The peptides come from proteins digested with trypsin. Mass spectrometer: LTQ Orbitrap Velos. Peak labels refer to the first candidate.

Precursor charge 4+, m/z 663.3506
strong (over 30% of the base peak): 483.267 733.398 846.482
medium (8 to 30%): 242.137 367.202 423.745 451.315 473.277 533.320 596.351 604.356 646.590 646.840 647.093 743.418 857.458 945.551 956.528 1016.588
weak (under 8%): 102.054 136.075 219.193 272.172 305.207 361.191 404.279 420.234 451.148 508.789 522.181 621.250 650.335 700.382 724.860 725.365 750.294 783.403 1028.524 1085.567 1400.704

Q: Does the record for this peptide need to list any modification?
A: Yes, the peptide is modified: an iTRAQ 8-plex tag on the N-terminus and oxidation on M9.

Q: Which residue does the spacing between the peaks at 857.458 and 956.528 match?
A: Peak-to-peak difference 99.070; matches valine (V), residue mass 99.068.

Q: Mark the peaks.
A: imm E at 102.05 | y4++ at 242.14 | y2 at 272.17 | b1 at 420.23 | internal SM(+15.99)TD at 451.15 | y4 at 483.27 | b2 at 533.32 | y5 at 596.35 | b3 at 604.36 | y11++ at 650.34 | b4 at 733.40 | y6 at 743.42 | b5 at 846.48 | y7 at 857.46 | b6 at 945.55 | y8 at 956.53 | b7 at 1016.59 | y9 at 1085.57 | y12 at 1400.70

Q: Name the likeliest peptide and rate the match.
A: {"(+304.21)-DIAELVASM(+15.99)TDVEVNFIPNPR": 0.99}

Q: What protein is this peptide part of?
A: NAD-dependent epimerase/dehydratase domain-containing protein (PTTT1_LOCUS6303, A0A8J9S0J9), residues 252 to 272.